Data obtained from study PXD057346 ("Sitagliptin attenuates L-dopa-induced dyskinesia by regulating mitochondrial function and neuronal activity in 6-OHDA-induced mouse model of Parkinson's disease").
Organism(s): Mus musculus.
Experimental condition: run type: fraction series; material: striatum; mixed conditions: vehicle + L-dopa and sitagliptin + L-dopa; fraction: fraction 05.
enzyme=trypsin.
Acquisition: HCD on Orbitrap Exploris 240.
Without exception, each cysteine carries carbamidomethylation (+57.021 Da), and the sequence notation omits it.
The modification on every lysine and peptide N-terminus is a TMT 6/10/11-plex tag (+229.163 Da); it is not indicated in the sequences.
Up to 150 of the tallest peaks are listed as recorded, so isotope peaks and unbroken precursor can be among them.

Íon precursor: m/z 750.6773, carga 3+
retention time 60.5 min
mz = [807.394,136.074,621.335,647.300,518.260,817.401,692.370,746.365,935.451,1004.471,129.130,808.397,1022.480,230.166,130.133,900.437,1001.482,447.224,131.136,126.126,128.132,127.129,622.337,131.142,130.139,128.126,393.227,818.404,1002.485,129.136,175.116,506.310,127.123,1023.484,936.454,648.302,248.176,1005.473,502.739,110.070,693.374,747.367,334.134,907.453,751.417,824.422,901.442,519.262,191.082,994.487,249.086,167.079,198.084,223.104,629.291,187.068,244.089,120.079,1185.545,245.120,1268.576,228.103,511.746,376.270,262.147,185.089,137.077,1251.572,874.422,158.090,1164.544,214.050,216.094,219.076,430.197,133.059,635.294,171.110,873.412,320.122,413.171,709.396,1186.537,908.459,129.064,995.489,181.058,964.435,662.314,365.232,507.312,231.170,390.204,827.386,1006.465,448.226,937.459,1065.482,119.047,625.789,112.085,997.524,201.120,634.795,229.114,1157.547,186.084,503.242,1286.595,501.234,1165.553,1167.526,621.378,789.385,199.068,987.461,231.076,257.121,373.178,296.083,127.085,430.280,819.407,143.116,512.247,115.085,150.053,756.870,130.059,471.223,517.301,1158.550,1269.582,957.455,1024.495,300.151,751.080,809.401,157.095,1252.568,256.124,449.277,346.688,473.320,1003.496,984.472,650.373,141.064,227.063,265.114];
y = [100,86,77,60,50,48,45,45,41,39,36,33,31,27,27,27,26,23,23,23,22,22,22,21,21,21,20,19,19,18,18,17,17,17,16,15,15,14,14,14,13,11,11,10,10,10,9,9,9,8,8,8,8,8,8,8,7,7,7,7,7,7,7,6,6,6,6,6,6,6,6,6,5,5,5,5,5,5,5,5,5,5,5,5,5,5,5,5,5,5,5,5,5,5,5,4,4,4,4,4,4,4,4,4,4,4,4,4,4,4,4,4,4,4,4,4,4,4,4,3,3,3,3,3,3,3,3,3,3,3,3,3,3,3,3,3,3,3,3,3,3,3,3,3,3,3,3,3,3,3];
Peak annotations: 175.116 = y1, 262.147 = y2, 390.204 = y3, 447.224 = y4, 518.260 = y5, 647.300 = y6, 746.365 = y7, 817.401 = y8, 964.435 = y9, 1065.482 = y10, 393.227 = b1, 506.310 = b2, 621.335 = b3, 692.370 = b4, 807.394 = b5, 935.451 = b6, 1022.480 = b7, 1185.545 = b8, 1286.595 = b9, 158.090 = y1-NH3, 245.120 = y2-NH3, 373.178 = y3-NH3, 430.197 = y4-NH3, 501.234 = y5-NH3, 629.291 = y6-H2O, 900.437 = y9-CH4SO, 1001.482 = y10-CH4SO, 1164.544 = y11-CH4SO, 1251.572 = y12-CH4SO, 789.385 = b5-H2O, 1004.471 = b7-H2O, 1167.526 = b8-H2O, 1268.576 = b9-H2O, 365.232 = a1, 907.453 = a6, 994.487 = a7, 1157.547 = a8, 129.064 = internal AG, 143.116 = internal AV-CO, 171.110 = internal AV, 186.084 = internal GQ, 187.068 = internal DA, 191.082 = internal M(ox)A-CO, 198.084 = internal QS-H2O, 201.120 = internal LD-CO, 216.094 = internal QS, 219.076 = internal M(ox)A, 229.114 = internal LD, 231.076 = internal TM(ox)-H2O, 244.089 = internal DQ, 249.086 = internal TM(ox), 257.121 = internal AGQ, 265.114 = internal YT, 300.151 = internal LDA, 320.122 = internal TM(ox)A, 112.085 = Imm-R-NH3, 136.074 = Imm-Y, 230.166 = whole tag, 126.126 = reporter ion, 127.123 = reporter ion, 127.129 = reporter ion, 128.126 = reporter ion, 128.132 = reporter ion, 129.130 = reporter ion, 129.136 = reporter ion, 130.133 = reporter ion, 130.139 = reporter ion, 131.136 = reporter ion, 131.142 = reporter ion, 137.077 = Imm-Y 13C, 231.170 = whole tag 13C, 448.226 = y4 13C, 507.312 = b2 13C, 519.262 = y5 13C, 622.337 = b3 13C, 648.302 = y6 13C, 693.374 = b4 13C, 747.367 = y7 13C, 808.397 = b5 13C, 809.401 = b5 13C2, 818.404 = y8 13C, 819.407 = y8 13C2, 901.442 = y9-CH4SO 13C, 908.459 = a6 13C, 936.454 = b6 13C, 937.459 = b6 13C2, 995.489 = a7 13C, 1002.485 = y10-CH4SO 13C, 1003.496 = y10-CH4SO 13C2, 1005.473 = b7-H2O 13C, 1023.484 = b7 13C, 1024.495 = b7 13C2, 1158.550 = a8 13C, 1165.553 = y11-CH4SO 13C, 1252.568 = y12-CH4SO 13C, 1269.582 = b9-H2O 13C
Call: YLDADQSYTM(ox)AVEAGQSR
Confidence in the match: confident, 99%
PTMs: oxidation on M10 | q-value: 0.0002 | Protein match: Regulator of MON1-CCZ1 complex (Rmc1, Q8VC42) | Residues: 423-440 | Taxon: Mus musculus | Precursor neutral mass: 2249.010 Da | Residues the ladder does not order: none